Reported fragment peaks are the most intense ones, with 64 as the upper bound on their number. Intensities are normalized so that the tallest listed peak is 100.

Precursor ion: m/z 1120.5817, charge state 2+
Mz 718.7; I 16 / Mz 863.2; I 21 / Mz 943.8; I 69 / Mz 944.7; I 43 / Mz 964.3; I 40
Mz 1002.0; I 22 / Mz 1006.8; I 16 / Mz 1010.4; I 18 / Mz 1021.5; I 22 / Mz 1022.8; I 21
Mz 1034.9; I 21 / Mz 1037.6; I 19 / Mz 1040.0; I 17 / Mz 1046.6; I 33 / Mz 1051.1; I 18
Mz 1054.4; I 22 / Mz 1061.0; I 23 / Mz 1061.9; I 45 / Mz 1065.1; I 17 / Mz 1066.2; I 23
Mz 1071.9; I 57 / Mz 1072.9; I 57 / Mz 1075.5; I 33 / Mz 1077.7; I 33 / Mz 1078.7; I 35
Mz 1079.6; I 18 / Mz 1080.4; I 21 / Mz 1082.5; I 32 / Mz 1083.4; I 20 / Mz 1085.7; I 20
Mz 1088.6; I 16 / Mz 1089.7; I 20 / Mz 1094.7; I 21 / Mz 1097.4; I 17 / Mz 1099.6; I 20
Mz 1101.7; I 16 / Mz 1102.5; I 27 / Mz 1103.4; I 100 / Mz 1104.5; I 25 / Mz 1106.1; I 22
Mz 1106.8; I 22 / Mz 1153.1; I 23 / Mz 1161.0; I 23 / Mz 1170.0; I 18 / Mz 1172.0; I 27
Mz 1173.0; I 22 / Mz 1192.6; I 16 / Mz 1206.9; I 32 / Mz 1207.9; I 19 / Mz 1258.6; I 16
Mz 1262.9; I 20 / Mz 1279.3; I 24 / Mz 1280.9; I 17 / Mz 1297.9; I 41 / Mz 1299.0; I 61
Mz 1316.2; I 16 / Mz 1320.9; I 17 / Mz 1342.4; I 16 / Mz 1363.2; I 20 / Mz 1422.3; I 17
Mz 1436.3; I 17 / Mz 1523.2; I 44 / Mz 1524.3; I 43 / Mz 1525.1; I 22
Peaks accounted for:
  1071.9 y9
  1523.2 y13
  718.7 b6
  1170.0 b10
  943.8 y8 or b8
  1280.9 b11-NH3 or y11-NH3
  1297.9 y11 or b11
  1524.3 y13 M+1
Potential peptides: {"TM(ox)VQQNPQLLQPMLQELGR": "60%", "something else": "40%"}
Measured neutral mass: 2239.149 Da

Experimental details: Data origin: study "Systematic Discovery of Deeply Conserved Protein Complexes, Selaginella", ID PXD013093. Taxon: Selaginella moellendorffii. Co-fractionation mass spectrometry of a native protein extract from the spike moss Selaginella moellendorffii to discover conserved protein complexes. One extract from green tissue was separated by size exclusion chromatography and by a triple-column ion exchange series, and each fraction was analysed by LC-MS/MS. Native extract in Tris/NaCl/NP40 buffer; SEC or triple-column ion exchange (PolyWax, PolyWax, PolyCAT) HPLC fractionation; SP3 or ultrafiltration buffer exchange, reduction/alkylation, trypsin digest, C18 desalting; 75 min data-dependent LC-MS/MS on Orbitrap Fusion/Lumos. Sample details: run type: fraction series; material: green tissue; extract: native protein extract, size exclusion chromatography; fraction: SEC fraction 12. Cleavage enzyme: trypsin. Source instrument: Orbitrap Fusion Lumos. The fragment scans are low resolution (about ±0.5 m/z).